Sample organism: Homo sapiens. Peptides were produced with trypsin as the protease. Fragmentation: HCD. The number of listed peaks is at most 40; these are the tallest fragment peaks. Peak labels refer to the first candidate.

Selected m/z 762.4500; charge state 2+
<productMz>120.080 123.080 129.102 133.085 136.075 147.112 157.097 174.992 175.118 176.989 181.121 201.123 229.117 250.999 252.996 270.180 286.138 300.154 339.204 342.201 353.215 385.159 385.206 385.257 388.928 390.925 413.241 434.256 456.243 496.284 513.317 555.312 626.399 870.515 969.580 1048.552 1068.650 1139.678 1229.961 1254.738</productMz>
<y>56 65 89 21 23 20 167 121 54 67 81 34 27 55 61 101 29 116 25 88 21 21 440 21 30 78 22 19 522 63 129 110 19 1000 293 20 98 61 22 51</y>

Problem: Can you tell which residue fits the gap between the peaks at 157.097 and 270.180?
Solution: With a residue mass of 113.084, leucine or isoleucine (L/I) matches the gap of 113.083.

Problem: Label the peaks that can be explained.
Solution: 175.118 y1 +R, 513.317 y4 +PLQ, 626.399 y5 +L, 870.515 y7 +PF, 969.580 y8 +V, 1068.650 y9 +V, 1139.678 y10 +A, 157.097 b1 +[Carbamyl]-L, 270.180 b2 +L, 385.206 b3 +D, 456.243 b4 +A, 555.312 b5 +V, 496.284 y4-NH3, 129.102 a1, 201.123 internal-LD-CO, 229.117 internal-LD, 286.138 internal-DAV, 300.154 internal-LDA, 339.204 internal-PLQ, 120.080 imm(F)

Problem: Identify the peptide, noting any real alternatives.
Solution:
#1 [Carbamyl]-LLDAVVPFLPLQR: 99%

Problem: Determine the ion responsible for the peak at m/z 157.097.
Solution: The identity of the m/z 157.097 peak is b1: the first residue (L), charge 1+.

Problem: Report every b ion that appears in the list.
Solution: b1, b2, b3, b4 and b5.

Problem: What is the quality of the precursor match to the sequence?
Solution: The calculated m/z is 762.4509, so the error is -1.1 ppm.